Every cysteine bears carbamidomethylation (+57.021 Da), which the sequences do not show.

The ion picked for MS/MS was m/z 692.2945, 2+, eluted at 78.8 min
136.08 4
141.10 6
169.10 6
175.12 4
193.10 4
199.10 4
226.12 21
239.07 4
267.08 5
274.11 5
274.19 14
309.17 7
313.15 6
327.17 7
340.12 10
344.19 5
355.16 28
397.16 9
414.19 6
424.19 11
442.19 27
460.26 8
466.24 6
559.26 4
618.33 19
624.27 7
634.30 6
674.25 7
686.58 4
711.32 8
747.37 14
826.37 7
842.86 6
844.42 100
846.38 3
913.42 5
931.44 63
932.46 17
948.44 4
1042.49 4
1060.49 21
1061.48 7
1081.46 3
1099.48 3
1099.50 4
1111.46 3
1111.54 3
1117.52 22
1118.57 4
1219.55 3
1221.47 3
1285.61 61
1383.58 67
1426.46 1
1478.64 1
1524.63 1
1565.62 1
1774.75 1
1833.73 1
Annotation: 175.12 -> y1 +R, 274.19 -> y2 +V, 460.26 -> y4 +GE, 618.33 -> y6 +SA, 747.37 -> y7 +E, 844.42 -> y8 +P, 931.44 -> y9 +S, 1060.49 -> y10 +E, 1117.52 -> y11 +G, 559.26 -> y11^2+, 267.08 -> b2 +S[+79.9663]V, 414.19 -> y8-17^2+, 1042.49 -> y10-18, 1099.50 -> y11-18, 169.10 -> b2-98, 226.12 -> b3-98, 355.16 -> b4-98, 442.19 -> b5-98, 826.37 -> b9-98, 1383.58 -> p
What it could be: {"S[+79.9663]VGESPESAGEVR": 0.99}
Elemental formula: C52H87N16O26P | Mass error: +2.1 ppm | Matched intensity: 64% | Bond coverage: 9 of 12 | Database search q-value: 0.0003 | Order not shown by the fragments: S1-V2, S8-A9, G10-E11

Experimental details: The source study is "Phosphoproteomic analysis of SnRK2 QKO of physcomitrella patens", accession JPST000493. Experimental condition: organism: Physcomitrella patens. The proteins underwent trypsin digestion. Spectra from TripleTOF 5600.